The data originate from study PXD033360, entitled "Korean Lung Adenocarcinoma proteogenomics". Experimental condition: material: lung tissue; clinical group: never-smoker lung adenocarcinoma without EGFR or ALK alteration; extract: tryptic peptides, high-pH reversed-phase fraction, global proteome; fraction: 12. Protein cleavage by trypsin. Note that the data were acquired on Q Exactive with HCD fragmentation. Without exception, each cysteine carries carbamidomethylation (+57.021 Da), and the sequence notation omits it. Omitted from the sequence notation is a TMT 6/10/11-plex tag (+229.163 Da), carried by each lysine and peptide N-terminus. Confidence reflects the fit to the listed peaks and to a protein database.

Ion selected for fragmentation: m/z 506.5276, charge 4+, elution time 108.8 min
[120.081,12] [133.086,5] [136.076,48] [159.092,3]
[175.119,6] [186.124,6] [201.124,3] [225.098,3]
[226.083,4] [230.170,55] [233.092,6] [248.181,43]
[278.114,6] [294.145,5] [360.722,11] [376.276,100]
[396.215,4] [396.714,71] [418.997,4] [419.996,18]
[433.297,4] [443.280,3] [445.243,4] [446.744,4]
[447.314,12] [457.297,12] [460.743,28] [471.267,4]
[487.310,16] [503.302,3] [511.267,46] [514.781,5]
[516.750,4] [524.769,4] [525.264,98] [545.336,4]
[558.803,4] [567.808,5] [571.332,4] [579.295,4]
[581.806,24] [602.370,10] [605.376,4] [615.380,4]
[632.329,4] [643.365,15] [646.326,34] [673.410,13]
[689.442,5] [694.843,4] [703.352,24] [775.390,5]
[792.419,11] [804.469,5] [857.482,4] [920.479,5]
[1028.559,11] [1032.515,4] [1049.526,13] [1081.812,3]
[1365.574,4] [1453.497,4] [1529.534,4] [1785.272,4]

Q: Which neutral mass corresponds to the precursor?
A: 2022.081 Da, which is the difference m/z − 1.00728 multiplied by 4.

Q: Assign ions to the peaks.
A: y1+ = 376.28, b6++ = 525.26, b4++ = 396.71, whole tag = 230.17, imm Y = 136.08, b8++ = 646.33, b5++ = 460.74, b9++ = 703.35, b7++ = 581.81, y2-H2O+ = 487.31, b6+ = 1049.53, b4+ = 792.42, b4-NH3+ = 775.39, b5+ = 920.48, b6-NH3++ = 516.75

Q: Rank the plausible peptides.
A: {"RQYDQEIENLEK": "very high"}

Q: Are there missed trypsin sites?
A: No cut occurred after R1, so the count is 1.

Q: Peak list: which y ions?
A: y1.